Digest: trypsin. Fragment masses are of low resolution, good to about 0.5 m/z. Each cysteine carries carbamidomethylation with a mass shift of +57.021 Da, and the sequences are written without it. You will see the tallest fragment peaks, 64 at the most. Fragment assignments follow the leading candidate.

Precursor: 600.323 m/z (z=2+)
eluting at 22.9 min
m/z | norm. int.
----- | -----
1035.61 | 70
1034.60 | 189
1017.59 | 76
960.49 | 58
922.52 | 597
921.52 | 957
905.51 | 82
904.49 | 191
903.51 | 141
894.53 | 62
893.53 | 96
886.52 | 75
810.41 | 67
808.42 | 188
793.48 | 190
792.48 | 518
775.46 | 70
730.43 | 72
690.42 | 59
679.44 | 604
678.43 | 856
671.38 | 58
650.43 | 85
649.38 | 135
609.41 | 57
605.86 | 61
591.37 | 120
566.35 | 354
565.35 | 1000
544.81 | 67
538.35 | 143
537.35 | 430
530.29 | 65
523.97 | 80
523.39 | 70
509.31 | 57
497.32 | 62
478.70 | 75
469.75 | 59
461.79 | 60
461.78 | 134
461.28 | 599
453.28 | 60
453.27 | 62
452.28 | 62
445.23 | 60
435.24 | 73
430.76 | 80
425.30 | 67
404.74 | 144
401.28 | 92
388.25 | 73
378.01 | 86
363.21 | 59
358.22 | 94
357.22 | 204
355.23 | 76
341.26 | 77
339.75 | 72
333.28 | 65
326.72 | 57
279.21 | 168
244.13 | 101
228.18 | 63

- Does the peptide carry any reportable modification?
  No reportable modification.

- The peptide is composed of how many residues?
  Residues: 10.

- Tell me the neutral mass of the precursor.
  Take the m/z, subtract 1.00728, multiply what remains by 2, and you get 1198.631 Da.

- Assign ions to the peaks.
  - 279.21: y2
- 435.24: b4-NH3
- 452.28: b4
- 461.28: b8^2+
- 565.35: b5
- 566.35: b5 isotope
- 591.37: parent-H2O^2+
- 678.43: b6
- 730.43: y6-H2O
- 775.46: b7-NH3
- 792.48: b7
- 793.48: b7 isotope
- 893.53: a8
- 903.51: b8-H2O
- 904.49: b8-NH3
- 905.51: b8-NH3 isotope
- 921.52: b8
- 922.52: b8 isotope
- 1017.59: b9-NH3
- 1034.60: b9
- 1035.61: b9 isotope

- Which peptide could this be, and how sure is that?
  LHSNILNEIF
Confidence: 99%

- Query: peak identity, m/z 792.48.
  For m/z 792.48, the assignment is b7: the first 7 residues (LHSNILN), charge 1+.